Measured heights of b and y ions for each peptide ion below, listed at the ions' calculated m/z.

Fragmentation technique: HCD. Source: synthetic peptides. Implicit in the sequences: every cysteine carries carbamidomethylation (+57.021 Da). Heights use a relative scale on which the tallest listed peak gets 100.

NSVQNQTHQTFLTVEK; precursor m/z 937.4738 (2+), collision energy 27
147.113: 37 "y1"
202.082: 40 "b2"
276.155: 75 "y2"
301.151: 48 "b3"
375.224: 59 "y3"
429.209: 20 "b4"
476.271: 100 "y4"
543.252: 13 "b5"
589.356: 32 "y5"
643.300: 13 "b11 2+"
671.311: 22 "b6"
699.842: 8 "b12 2+"
723.373: 29 "y12 2+"
736.424: 24 "y6"
750.365: 12 "b13 2+"
772.358: 12 "b7"
787.402: 33 "y13 2+"
836.936: 46 "y14 2+"
880.452: 24 "y15 2+"
909.417: 18 "b8"
965.530: 29 "y8"
1037.476: 22 "b9"
1102.589: 65 "y9"
1138.524: 21 "b10"
1203.637: 50 "y10"
1285.592: 26 "b11"
1331.695: 24 "y11"
1398.676: 45 "b12"
1445.738: 55 "y12"
1499.724: 22 "b13"
1573.797: 18 "y13"
1598.792: 23 "b14"
1727.835: 11 "b15"

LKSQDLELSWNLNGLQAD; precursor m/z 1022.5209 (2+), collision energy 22
134.045: 9 "y1"
205.082: 2 "y2"
242.186: 18 "b2"
329.218: 2 "b3"
333.140: 82 "y3"
446.225: 9 "y4"
457.277: 6 "b4"
503.246: 23 "y5"
572.304: 15 "b5"
617.289: 38 "y6"
657.838: 1 "b11 2+"
685.388: 30 "b6"
714.380: 1 "b12 2+"
730.373: 23 "y7"
771.402: 5 "b13 2+"
799.912: 18 "b14 2+"
814.430: 51 "b7"
844.416: 42 "y8"
856.454: 25 "b15 2+"
920.484: 100 "b16 2+"
927.515: 98 "b8"
956.002: 97 "b17 2+"
965.979: 2 "y17 2+"
1014.547: 87 "b9"
1030.495: 35 "y9"
1117.527: 41 "y10"
1200.626: 35 "b10"
1230.611: 18 "y11"
1314.669: 18 "b11"
1359.654: 10 "y12"
1427.753: 28 "b12"
1472.738: 2 "y13"
1541.796: 21 "b13"
1598.817: 7 "b14"
1711.901: 32 "b15"
1802.856: 5 "y16"

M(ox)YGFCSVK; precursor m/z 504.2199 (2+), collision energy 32
147.113: 32 "y1"
246.181: 11 "y2"
311.106: 14 "b2"
333.213: 21 "y3"
368.127: 7 "b3"
493.244: 34 "y4"
515.196: 2 "b4"
640.312: 27 "y5"
697.334: 100 "y6"
860.397: 28 "y7"

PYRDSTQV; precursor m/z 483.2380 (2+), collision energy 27
118.086: 32 "y1"
246.145: 18 "y2"
360.669: 10 "b6 2+"
424.698: 100 "b7 2+"
532.251: 11 "b4"
619.283: 16 "b5"
705.353: 21 "y6"
720.331: 87 "b6"
848.390: 74 "b7"
868.416: 31 "y7"

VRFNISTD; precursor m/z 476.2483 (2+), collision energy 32
134.045: 22 "y1"
235.092: 48 "y2"
256.177: 6 "b2"
259.148: 3 "b4 2+"
322.124: 2 "y3"
359.206: 3 "b6 2+"
403.245: 3 "b3"
517.288: 100 "b4"
630.372: 51 "b5"
717.404: 41 "b6"
818.452: 7 "b7"

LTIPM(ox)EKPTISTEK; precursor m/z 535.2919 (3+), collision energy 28
147.113: 1 "y1"
215.139: 11 "b2"
590.300: 4 "y10 2+"
638.826: 100 "y11 2+"
695.368: 30 "y12 2+"
745.892: 13 "y13 2+"
775.420: 5 "y7"
1032.557: 1 "y9"

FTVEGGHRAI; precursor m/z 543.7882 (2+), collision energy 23
249.123: 41 "b2"
359.240: 9 "y3"
370.196: 12 "y7 2+"
419.730: 100 "y8 2+"
442.722: 25 "b8 2+"
470.254: 56 "y9 2+"
477.234: 17 "b4"
478.241: 45 "b9 2+"
496.299: 7 "y4"
553.320: 18 "y5"
610.342: 89 "y6"
728.336: 8 "b7"
739.385: 92 "y7"
838.453: 64 "y8"
939.501: 6 "y9"

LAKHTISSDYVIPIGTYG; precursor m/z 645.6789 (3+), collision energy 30
185.128: 4 "b2"
239.103: 100 "y2"
340.150: 5 "y3"
376.227: 2 "b7 2+"
397.172: 4 "y4"
450.282: 1 "b4"
477.256: 15 "b9 2+"
551.330: 5 "b5"
558.788: 32 "b10 2+"
607.309: 27 "y6"
608.322: 74 "b11 2+"
664.864: 53 "b12 2+"
713.390: 13 "b13 2+"
720.393: 5 "y7"
751.446: 3 "b7"
769.932: 4 "b14 2+"
798.443: 6 "b15 2+"
848.967: 5 "b16 2+"
953.505: 7 "b9"
1116.568: 12 "b10"
1215.637: 24 "b11"
1328.721: 46 "b12"

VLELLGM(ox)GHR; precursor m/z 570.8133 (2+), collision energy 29
175.119: 15 "y1"
213.160: 69 "b2"
312.178: 3 "y2"
342.202: 55 "b3"
343.674: 7 "y6 2+"
369.199: 11 "y3"
400.216: 14 "y7 2+"
455.286: 29 "b4"
464.737: 24 "y8 2+"
516.235: 11 "y4"
521.279: 30 "y9 2+"
568.370: 2 "b5"
573.256: 100 "y5"
686.340: 67 "y6"
799.424: 40 "y7"
928.467: 78 "y8"
1041.551: 7 "y9"

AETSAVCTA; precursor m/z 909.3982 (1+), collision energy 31
191.103: 11 "y2"
201.087: 55 "b2"
302.135: 54 "b3"
351.133: 86 "y3"
389.167: 24 "b4"
450.202: 8 "y4"
460.204: 100 "b5"
559.272: 39 "b6"

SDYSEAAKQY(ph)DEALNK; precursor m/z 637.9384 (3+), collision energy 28
131.081: 4 "y2 2+"
147.113: 17 "y1"
203.066: 41 "b2"
261.156: 26 "y2"
366.130: 12 "b3"
374.240: 5 "y3"
445.277: 12 "y4"
574.320: 11 "y5"
594.768: 30 "y9 2+"
630.287: 18 "y10 2+"
665.806: 31 "y11 2+"
730.327: 26 "y12 2+"
773.843: 100 "y13 2+"
855.375: 85 "y14 2+"
912.888: 18 "y15 2+"
932.376: 9 "y7"
1060.435: 9 "y8"

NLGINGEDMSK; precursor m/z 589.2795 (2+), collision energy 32
147.113: 8 "y1"
228.134: 59 "b2"
234.145: 11 "y2"
285.156: 32 "b3"
365.185: 15 "y3"
480.212: 14 "y4"
609.255: 5 "y5"
666.276: 21 "y6"
780.319: 52 "y7"
893.403: 15 "y8"
950.425: 100 "y9"
1063.509: 3 "y10"

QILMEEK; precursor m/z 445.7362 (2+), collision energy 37
147.113: 88 "y1"
242.150: 17 "b2"
276.155: 97 "y2"
405.198: 39 "y3"
536.238: 100 "y4"
649.323: 57 "y5"
744.360: 1 "b6"
762.407: 3 "y6"